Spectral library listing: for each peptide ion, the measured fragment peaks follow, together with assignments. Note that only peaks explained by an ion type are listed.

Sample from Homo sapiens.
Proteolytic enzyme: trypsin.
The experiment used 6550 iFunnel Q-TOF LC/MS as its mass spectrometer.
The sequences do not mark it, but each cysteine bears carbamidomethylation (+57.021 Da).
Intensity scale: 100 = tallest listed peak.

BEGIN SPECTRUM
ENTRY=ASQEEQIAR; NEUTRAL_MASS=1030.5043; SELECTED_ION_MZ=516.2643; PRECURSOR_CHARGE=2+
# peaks
101.070[73%] = imm(Q),
159.074[55%] = b_2,
246.155[74%] = y_2,
258.108[20%] = QE internal,
269.125[15%] = b_3-H2O,
287.130[39%] = b_3,
359.238[20%] = y_3,
416.181[15%] = b_4,
428.215[54%] = y_7-H2O 2+,
437.222[49%] = y_7 2+,
480.735[22%] = y_8 2+,
487.296[73%] = y_4,
507.251[30%] = precursor-H2O 2+,
507.740[23%] = precursor-NH3 2+,
616.338[63%] = y_5,
655.260[14%] = b_6-H2O,
673.280[18%] = b_6,
745.380[100%] = y_6,
786.363[16%] = b_7,
873.443[25%] = y_7
END SPECTRUM
Conf.: very likely